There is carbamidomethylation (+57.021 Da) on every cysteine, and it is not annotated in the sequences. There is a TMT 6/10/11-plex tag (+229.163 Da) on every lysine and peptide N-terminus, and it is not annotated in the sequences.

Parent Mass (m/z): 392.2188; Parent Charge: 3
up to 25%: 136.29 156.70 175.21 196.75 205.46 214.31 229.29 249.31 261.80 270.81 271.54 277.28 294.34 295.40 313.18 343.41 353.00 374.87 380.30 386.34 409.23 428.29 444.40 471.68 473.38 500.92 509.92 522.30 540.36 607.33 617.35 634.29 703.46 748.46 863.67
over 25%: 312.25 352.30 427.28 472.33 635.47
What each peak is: [(175.21, "y1 +R"), (312.25, "y2 +H"), (156.70, "y2++"), (427.28, "y3 +D"), (214.31, "y3++"), (540.36, "y4 +L"), (270.81, "y4++"), (703.46, "y5 +Y"), (352.30, "y5++"), (472.33, "b2 +LE"), (635.47, "b3 +Y"), (748.46, "b4 +L"), (374.87, "b4++"), (863.67, "b5 +D"), (500.92, "b6++ +H"), (409.23, "y3-H2O"), (522.30, "y4-H2O"), (261.80, "y4-H2O++"), (617.35, "b3-H2O"), (444.40, "a2"), (343.41, "b1 or y5-H2O++"), (386.34, "precursor-H2O+++"), (136.29, "imm Y"), (428.29, "y3 13C"), (473.38, "b2 13C")]
Possible peptides:
* LEYLDHR	99%
Modifications: only the fixed ones
Elemental formula: C50[13C]4H84N13[15N]O15
Calculated monoisotopic mass: 1173.6345 Da
Mass error: +0.0 ppm
Backbone bonds with an ion: 5 of 6
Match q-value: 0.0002
From protein: Ribonuclease TUDOR 1 (PAPYR_394, A0ABQ8UVL2)
Location: 817-823
Observed mass: 1173.635 Da

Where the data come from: Species of origin: Paratrimastix pyriformis. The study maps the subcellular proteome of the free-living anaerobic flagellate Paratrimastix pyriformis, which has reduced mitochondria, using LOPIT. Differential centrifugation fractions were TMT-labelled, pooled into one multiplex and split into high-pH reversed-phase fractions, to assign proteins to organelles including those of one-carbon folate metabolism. Recorded for this sample: material: cells; tmt channels: differential centrifugation subcellular fractions (LOPIT). The sample was digested using trypsin. Peptides were fragmented with CID and the spectra were recorded on Orbitrap Fusion. Expect fragment mass errors of up to 0.5 m/z.